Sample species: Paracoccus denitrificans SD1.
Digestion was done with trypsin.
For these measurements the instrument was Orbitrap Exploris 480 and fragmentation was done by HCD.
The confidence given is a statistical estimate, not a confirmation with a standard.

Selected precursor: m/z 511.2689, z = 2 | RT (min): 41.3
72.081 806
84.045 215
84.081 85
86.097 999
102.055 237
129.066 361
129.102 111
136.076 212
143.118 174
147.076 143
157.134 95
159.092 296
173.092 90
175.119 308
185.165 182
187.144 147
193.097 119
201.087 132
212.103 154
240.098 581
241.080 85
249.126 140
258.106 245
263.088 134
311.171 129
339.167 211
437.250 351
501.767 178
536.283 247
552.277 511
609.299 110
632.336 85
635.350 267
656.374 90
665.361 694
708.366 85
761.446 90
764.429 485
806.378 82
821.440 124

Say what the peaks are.
175.12 = y1 +R, 437.25 = y3 +YV, 552.28 = y4 +D, 665.36 = y5 +L, 764.43 = y6 +V, 258.11 = b2 +EQ, 240.10 = b2-H2O, 241.08 = b2-NH3, 339.17 = b3-H2O, 102.06 = a1, 72.08 = imm V, 84.05 = imm E-H2O, 86.10 = imm L/I, 136.08 = imm Y

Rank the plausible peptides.
EQVLDYVR (0.99)

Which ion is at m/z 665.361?
At m/z 665.361 the ion is y5, which denotes the last 5 residues (LDYVR), charge 1+.